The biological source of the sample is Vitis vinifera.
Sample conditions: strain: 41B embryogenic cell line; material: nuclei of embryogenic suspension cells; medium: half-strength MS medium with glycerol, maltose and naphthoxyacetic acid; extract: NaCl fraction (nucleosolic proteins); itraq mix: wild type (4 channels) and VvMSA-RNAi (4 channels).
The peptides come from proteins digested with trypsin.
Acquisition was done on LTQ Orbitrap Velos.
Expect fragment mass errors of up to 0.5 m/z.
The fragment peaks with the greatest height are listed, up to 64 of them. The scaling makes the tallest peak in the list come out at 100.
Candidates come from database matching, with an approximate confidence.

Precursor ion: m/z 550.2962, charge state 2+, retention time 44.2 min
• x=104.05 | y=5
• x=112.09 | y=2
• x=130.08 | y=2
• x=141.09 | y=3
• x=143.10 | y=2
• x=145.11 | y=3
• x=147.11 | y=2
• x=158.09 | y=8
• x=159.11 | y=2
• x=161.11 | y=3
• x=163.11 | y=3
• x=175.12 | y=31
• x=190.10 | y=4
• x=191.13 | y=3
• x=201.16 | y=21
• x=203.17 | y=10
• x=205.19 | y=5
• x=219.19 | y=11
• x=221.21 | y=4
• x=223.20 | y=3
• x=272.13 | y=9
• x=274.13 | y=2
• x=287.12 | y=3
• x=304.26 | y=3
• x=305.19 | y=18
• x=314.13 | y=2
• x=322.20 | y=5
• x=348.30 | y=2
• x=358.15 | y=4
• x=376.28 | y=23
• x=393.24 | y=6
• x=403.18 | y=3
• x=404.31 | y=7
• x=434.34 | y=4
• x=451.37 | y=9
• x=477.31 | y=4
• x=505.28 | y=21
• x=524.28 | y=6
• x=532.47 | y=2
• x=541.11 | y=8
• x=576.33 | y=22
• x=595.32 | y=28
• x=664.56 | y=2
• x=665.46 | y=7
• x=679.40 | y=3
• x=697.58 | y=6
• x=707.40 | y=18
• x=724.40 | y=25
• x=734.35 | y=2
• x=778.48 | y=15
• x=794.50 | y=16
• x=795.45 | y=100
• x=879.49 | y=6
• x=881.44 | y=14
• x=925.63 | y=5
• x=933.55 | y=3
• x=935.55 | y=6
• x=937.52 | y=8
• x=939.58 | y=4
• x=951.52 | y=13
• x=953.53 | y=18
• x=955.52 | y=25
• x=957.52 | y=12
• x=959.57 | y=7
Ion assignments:
mz,ion
104.05,immonium M
158.09,y1-17
175.12,y1
304.26,y2-18
305.19,y2-17
322.20,y2
348.30,a1
376.28,b1
393.24,y3
477.31,a2
505.28,b2
524.28,y4
576.33,b3
595.32,y5
679.40,a4
707.40,b4
724.40,y6
778.48,b5
925.63,b6
Leading candidate: (+304.21)-AEAMAFR
Confidence in the match: 0.98
Chemical formula: C41[13C]7H78N13[15N]O13S
Calculated monoisotopic mass: 1098.5799 Da
Mass error: -1.8 ppm
Share of listed intensity explained: 39%
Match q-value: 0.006
Precursor neutral mass: 1098.578 Da
Stretches of unproven order: none